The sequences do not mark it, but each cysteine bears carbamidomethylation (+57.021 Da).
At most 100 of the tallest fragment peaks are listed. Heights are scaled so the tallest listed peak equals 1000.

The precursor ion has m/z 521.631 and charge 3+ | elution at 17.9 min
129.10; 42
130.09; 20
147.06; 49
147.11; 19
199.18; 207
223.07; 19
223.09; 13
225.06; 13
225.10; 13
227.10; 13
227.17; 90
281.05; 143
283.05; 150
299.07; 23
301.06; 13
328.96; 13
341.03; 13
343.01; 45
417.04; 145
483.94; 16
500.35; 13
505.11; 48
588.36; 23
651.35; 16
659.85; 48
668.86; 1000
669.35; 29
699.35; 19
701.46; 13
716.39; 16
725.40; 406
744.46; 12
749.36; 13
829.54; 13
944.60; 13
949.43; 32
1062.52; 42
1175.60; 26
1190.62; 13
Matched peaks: 129.10 y1-H2O+, 147.11 y1+, 199.18 a2+, 227.17 b2+, 588.36 y5+, 659.85 y12-H2O++, 668.86 y12++, 701.46 y6+, 716.39 y13-H2O++, 725.40 y13++, 829.54 y7+, 1175.60 b11+
ID: ILGGDYDKLAELKK, probability 99%
Modified residues: none; Calculated mass: 1561.8716 Da; Explained intensity: 67%; Bond coverage: 7 of 13; Measured neutral mass: 1561.871 Da; Stretches of unproven order: G3-D7, A10-E11, L12-K13

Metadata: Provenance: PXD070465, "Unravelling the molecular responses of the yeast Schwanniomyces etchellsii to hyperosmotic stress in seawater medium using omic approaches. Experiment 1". Sample details: organism: Schwanniomyces etchellsii; strain: CECT 11406; material: yeast cells. Protein cleavage by trypsin. Mass spectrometer used: TripleTOF 6600+.